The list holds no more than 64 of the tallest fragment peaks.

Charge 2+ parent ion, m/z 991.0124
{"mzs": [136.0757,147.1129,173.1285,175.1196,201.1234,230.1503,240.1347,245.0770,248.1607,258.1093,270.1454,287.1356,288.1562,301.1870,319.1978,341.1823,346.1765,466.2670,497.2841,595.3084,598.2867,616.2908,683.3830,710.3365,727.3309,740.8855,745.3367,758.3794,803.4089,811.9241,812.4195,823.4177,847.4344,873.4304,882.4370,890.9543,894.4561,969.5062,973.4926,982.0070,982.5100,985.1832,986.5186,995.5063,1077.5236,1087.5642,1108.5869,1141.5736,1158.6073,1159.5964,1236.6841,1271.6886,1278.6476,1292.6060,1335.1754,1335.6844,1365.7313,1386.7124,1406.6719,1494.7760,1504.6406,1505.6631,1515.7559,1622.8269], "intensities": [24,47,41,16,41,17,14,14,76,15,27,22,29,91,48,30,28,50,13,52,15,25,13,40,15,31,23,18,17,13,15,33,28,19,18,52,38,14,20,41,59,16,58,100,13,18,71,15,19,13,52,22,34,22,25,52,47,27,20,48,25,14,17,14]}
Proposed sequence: SLSAQEEKITALDEFATK
Certainty: 0.99
Runners-up: none
PTMs: none
Monoisotopic mass: 1980.0052 Da
Mass error: +2.6 ppm
Intensity explained: 79%
Cleavages seen: 16 of 17
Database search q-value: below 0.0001
Neutral mass: 1980.010 Da
Order not shown by the fragments: S1-L2
Fragment matches: 147.1129 -> y(1), 173.1285 -> a(2), 201.1234 -> b(2), 230.1503 -> y(2)-H2O, 245.0770 -> internal-DE, 248.1607 -> y(2), 258.1093 -> internal-QE, 270.1454 -> b(3)-H2O, 287.1356 -> internal-SAQ, 288.1562 -> b(3), 301.1870 -> y(3)-H2O, 319.1978 -> y(3), 341.1823 -> b(4)-H2O, 466.2670 -> y(4), 595.3084 -> y(5), 598.2867 -> b(6)-H2O, 616.2908 -> b(6), 710.3365 -> y(6), 727.3309 -> b(7)-H2O, 745.3367 -> b(7), 758.3794 -> b(14)^2, 803.4089 -> y(14)-NH3^2, 811.9241 -> y(14)^2, 812.4195 -> y(14)^2 iso1, 823.4177 -> y(7), 847.4344 -> y(15)^2, 873.4304 -> b(8), 882.4370 -> y(16)-NH3^2, 890.9543 -> y(16)^2, 894.4561 -> y(8), 982.0070 -> precursor-H2O^2, 982.5100 -> precursor-H2O^2 iso1, 986.5186 -> b(9), 995.5063 -> y(9), 1087.5642 -> b(10), 1108.5869 -> y(10), 1141.5736 -> b(11)-NH3, 1158.6073 -> b(11), 1236.6841 -> y(11), 1271.6886 -> b(12), 1365.7313 -> y(12), 1386.7124 -> b(13), 1494.7760 -> y(13), 1515.7559 -> b(14), 1622.8269 -> y(14)

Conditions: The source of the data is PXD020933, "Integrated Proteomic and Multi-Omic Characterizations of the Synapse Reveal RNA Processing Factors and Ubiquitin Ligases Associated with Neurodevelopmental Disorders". Species listed for the study: Homo sapiens and Mus musculus. Experimental condition: strain: hiPSC-derived induced neurons; material: induced neurons; time: 3 weeks; extract: postsynaptic density fraction. The proteins underwent trypsin digestion. The mass spectrometer used was Q Exactive, with HCD as the fragmentation method.